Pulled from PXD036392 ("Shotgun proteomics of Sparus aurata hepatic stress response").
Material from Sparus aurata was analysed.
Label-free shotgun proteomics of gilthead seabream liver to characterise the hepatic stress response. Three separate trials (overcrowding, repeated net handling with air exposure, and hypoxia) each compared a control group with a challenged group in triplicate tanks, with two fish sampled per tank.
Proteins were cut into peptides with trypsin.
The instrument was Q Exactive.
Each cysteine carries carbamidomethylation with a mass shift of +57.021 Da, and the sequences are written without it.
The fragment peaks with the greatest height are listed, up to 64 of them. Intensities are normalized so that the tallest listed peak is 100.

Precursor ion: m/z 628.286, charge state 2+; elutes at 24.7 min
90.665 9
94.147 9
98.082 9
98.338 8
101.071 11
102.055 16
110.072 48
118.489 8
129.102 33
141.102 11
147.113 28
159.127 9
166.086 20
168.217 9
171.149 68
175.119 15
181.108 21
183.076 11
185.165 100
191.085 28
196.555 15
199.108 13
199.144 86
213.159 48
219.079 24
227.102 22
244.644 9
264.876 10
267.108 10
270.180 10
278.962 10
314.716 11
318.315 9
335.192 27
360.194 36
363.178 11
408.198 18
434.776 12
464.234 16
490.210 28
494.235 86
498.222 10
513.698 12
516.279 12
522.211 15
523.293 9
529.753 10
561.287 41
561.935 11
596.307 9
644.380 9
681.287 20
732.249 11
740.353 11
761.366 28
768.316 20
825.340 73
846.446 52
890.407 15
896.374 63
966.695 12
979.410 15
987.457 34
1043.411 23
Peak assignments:
* 147.113 = y(1) +K
* 335.192 = y(3) +ST
* 464.234 = y(4) +E
* 681.287 = y(6) +GC
* 768.316 = y(7) +S
* 825.340 = y(8) +G
* 896.374 = y(9) +A
* 1043.411 = y(10) +M[+15.9949]
* 522.211 = y(10)^2
* 213.159 = b(2) +LV
* 360.194 = b(3) +M[+15.9949]
* 129.102 = y(1)-H2O
* 979.410 = y(10)-CH4SO
* 490.210 = y(10)-CH4SO^2
* 513.698 = y(10)-NH3^2
* 185.165 = a(2)
* 102.055 = immonium E
Best match: LVM[+15.9949]AGSGCESTK 99%
Calculated monoisotopic mass: 1254.5584 Da
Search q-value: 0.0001
Protein: 4-hydroxy-2-oxoglutarate aldolase, mitochondrial (HOGA1, A0A671WT36)
Protein's organism: Sparus aurata